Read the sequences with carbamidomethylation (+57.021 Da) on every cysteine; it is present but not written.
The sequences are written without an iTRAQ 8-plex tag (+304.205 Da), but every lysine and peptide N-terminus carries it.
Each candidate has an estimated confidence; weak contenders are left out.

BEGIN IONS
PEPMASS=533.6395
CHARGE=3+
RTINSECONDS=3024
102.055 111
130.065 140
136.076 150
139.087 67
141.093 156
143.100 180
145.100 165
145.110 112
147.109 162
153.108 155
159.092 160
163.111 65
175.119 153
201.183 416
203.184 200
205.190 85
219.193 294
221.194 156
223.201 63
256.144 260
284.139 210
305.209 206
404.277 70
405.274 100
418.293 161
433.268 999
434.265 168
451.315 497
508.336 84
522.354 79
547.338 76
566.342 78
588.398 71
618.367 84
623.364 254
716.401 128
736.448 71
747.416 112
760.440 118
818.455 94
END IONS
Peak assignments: 451.315: y1 +K; 566.342: y2 +D; 623.364: y3 +G; 736.448: y4 +L; 433.268: b1 +Q; 716.401: b3 +PW; 405.274: a1; 159.092: imm W; 305.209: intact tag
Proposed peptides:
  QPWFLGDK, 99%
PTMs: only the fixed ones
Calculated mass: 1597.9078 Da
Precursor mass error: -6.9 ppm
Intensity explained: 36%
Protein match: Glutathione S-transferase Mu 2 (GSTM2, P28161)
Location: 145-152
Taxon: Homo sapiens
Precursor neutral mass: 1597.897 Da
Order not fixed by the main ion series: P2-W3

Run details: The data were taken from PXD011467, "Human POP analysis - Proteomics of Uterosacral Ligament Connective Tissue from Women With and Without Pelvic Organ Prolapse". Sample: Homo sapiens. Sample details: material: uterosacral ligament connective tissue. Cleaved with trypsin. Acquired on Q Exactive.